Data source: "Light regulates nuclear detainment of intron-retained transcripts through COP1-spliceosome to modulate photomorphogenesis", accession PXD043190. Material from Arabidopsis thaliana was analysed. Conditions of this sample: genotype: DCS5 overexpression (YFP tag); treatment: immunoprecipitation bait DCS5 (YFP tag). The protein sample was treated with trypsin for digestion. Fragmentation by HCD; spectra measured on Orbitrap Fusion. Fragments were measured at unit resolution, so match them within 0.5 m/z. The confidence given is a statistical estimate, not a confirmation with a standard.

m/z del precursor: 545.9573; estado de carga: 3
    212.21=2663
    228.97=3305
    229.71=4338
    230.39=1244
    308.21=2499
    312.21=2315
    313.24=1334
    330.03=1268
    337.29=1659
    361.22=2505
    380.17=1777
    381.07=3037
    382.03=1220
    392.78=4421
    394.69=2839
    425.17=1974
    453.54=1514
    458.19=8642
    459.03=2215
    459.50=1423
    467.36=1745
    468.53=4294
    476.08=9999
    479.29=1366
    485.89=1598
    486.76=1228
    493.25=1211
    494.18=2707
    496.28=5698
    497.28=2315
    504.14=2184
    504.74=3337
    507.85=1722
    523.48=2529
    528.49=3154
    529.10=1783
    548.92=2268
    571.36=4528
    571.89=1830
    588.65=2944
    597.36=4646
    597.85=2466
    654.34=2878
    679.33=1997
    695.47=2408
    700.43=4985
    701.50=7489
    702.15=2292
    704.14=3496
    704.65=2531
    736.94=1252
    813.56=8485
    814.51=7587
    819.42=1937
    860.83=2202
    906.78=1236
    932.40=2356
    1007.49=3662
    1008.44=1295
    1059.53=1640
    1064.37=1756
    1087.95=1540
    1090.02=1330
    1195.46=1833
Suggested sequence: NNTIWGHLELPVSR (confidence 0.99)
Modifications: none
Molecular formula: C73H114N22O21
Calculated monoisotopic mass: 1634.8529 Da
Precursor mass error: -1.7 ppm
Explained intensity: 41%
Cleavages seen: 10 of 13
Precursor neutral mass: 1634.850 Da
Peak identities:
- b2, 228.97
- y4²⁺, 229.71
- b3, 330.03
- y3, 361.22
- b4-H2O, 425.17
- y4, 458.19
- y4+i, 459.03
- b8²⁺, 468.53
- y8²⁺, 476.08
- y9²⁺, 504.74
- y5, 571.36
- y10²⁺, 597.36
- y11²⁺, 654.34
- y6, 700.43
- y12²⁺, 704.14
- y7, 813.56
- y9, 1007.49
- y9+i, 1008.44